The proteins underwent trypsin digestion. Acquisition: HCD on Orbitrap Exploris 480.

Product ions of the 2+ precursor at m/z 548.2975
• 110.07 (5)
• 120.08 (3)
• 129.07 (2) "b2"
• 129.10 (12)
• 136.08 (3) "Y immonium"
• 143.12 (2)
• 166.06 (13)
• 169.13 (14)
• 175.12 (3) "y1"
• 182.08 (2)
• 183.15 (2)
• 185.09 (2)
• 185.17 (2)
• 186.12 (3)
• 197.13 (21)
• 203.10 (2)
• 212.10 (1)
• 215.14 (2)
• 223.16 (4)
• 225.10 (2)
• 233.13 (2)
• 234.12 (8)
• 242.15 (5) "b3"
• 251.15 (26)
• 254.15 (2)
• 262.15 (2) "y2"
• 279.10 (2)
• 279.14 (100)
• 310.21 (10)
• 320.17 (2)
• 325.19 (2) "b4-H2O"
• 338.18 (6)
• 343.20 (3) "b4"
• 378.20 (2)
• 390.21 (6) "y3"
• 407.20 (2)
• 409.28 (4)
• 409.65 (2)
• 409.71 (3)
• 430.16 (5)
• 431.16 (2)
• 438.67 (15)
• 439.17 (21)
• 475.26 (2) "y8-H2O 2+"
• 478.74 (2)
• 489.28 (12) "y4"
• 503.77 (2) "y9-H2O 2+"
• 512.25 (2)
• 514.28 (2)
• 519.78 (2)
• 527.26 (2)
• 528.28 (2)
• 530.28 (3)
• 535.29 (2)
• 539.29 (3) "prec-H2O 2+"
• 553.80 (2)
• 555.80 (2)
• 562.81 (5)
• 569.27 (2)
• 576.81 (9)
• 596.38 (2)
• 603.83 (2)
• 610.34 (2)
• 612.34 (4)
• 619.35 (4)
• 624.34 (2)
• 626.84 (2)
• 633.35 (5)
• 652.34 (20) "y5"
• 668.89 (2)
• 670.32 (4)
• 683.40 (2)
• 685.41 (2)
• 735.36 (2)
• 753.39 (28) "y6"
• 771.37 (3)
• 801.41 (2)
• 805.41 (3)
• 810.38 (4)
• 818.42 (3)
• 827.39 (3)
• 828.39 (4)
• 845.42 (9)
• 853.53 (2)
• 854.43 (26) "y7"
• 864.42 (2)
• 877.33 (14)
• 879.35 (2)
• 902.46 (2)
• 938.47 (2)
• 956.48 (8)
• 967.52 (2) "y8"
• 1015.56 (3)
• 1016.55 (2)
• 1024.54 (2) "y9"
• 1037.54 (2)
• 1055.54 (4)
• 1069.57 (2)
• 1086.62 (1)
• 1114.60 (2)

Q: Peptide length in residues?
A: 10 amino acid residues.

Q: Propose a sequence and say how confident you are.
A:
1. AGITTYVQSR | almost certain, 99%